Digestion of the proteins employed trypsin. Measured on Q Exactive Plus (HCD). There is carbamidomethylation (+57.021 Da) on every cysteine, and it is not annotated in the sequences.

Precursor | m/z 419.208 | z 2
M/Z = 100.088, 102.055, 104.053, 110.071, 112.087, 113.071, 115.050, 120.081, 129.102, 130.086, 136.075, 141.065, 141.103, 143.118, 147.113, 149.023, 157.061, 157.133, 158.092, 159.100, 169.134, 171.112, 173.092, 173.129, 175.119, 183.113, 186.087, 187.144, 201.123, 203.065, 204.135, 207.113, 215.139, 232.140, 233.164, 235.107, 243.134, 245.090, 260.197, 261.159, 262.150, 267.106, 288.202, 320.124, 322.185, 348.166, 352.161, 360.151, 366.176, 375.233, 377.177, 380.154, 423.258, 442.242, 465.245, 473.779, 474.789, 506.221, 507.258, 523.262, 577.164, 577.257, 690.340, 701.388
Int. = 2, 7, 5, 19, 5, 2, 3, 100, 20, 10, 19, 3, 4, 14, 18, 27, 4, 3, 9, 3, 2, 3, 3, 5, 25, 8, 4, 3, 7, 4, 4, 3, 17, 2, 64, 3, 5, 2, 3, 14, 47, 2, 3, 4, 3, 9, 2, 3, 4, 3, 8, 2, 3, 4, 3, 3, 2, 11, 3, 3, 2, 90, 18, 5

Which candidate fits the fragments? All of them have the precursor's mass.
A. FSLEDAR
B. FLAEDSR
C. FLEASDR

FLAEDSR, candidate B. The number of matched b and y ions is 3 for A, 7 for B and 5 for C.

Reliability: confident
Explained peaks: 175.119 y1; 262.150 y2; 377.177 y3; 506.221 y4; 577.257 y5; 690.340 y6; 261.159 b2; 158.092 y1-NH3; 360.151 y3-NH3; 233.164 a2; 203.065 DS internal; 102.055 immonium E; 112.087 immonium R-NH3; 120.081 immonium F